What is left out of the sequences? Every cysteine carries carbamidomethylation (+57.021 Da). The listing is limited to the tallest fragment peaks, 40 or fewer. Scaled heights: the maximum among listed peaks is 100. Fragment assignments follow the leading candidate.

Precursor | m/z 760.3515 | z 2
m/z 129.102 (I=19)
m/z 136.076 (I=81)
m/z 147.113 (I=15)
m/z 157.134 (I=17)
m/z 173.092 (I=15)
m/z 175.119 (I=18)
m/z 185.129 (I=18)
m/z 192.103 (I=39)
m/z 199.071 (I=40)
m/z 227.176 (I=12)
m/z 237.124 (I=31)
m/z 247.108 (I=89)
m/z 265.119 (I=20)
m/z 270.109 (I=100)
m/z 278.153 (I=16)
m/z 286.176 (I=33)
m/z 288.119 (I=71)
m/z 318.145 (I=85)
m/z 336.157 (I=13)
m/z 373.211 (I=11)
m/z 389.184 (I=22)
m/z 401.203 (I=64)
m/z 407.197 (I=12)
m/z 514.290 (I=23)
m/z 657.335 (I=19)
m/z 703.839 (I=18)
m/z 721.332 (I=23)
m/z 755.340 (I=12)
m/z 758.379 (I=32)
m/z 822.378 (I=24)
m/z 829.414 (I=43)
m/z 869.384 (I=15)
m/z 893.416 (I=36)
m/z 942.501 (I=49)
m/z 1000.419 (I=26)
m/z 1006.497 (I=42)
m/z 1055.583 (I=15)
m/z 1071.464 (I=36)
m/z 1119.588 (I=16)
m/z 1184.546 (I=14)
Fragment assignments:
147.11  y(1)
278.15  y(2)
407.20  y(3)
755.34  y(6)
869.38  y(7)
1000.42  y(8)
1071.46  y(9)
1184.55  y(10)
265.12  b(2)
336.16  b(3)
129.10  y(1)-H2O
389.18  y(3)-H2O
247.11  b(2)-H2O
318.15  b(3)-H2O
237.12  a(2)
286.18  int TAL
136.08  imm(Y)
Peptide call: YTALAMNANYEMK - 99%
Calculated monoisotopic mass: 1518.6847 Da; Error: +2.5 ppm; Matched intensity: 42%; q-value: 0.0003; Observed mass: 1518.688 Da; Order taken from the database: Y1-T2, A8-Y10
Probably co-isolated: DTALILATGGEGM[Oxidation]VR, 2+, precursor 760.39. Ions: y(1) 175.12, b(3) 288.12, b(4) 401.20, b(5) 514.29, y(7) 721.33, y(8) 822.38, y(9) 893.42, y(10) 1006.50, y(11) 1119.59

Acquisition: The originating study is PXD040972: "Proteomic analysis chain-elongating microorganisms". Conditions of this sample: organism: Clostridium kluyveri-dominated enrichment culture; material: cell pellet; medium: mineral medium. The peptides come from proteins digested with trypsin. Note that the data were acquired on Q Exactive with HCD fragmentation.